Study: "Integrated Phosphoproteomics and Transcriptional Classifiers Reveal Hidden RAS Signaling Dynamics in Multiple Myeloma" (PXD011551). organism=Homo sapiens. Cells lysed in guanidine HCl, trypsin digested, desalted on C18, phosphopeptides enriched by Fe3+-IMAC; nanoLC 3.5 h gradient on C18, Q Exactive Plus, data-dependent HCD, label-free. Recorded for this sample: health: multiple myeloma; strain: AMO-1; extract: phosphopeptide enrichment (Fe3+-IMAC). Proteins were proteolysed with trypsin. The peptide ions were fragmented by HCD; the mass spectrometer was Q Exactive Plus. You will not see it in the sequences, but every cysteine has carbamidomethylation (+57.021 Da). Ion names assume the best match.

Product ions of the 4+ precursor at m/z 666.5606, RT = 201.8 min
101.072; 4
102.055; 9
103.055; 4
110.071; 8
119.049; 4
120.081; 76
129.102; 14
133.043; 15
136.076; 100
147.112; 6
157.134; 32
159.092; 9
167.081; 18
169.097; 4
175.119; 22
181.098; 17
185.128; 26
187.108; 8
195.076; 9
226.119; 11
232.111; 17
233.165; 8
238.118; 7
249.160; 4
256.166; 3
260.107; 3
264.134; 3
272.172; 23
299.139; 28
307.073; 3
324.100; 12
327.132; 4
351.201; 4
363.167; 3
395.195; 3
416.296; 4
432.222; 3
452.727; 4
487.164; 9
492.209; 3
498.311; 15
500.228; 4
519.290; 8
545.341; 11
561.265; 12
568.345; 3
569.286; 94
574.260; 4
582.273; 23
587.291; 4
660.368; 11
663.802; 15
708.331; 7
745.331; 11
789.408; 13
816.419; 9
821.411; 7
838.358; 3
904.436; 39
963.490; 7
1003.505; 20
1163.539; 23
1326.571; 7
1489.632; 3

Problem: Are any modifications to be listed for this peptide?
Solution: Yes, the peptide is modified: phosphorylation on S5.

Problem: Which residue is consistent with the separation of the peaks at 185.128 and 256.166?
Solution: The gap equals 71.038 and corresponds to alanine (A), which has a residue mass of 71.037.

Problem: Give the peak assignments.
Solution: {"175.12": "y1", "416.30": "y3", "545.34": "y4", "660.37": "y5", "789.41": "y6", "904.44": "y7", "452.73": "y7^2+", "1003.51": "y8", "1163.54": "y9", "582.27": "y9^2+", "663.80": "y10^2+", "745.33": "y11^2+", "185.13": "b2", "256.17": "b3", "519.29": "b6-H3PO4", "816.42": "b9-H3PO4", "963.49": "b10-H3PO4", "157.13": "a2", "169.10": "internal AP", "232.11": "internal CV-CO", "260.11": "internal CV", "299.14": "internal YY-CO", "324.10": "internal YC", "327.13": "internal YY", "395.20": "internal PPAE", "487.16": "internal YYC", "102.06": "imm E", "120.08": "imm F", "133.04": "imm C(cam)", "136.08": "imm Y"}

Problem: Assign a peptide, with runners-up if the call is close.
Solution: ALAPS[Phospho]PPAEFIYYCVDEDELKR (almost certain)

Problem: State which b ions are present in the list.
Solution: b2 and b3.

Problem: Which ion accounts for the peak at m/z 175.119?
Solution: At m/z 175.119 the ion is y1, which denotes the last residue (R), charge 1+.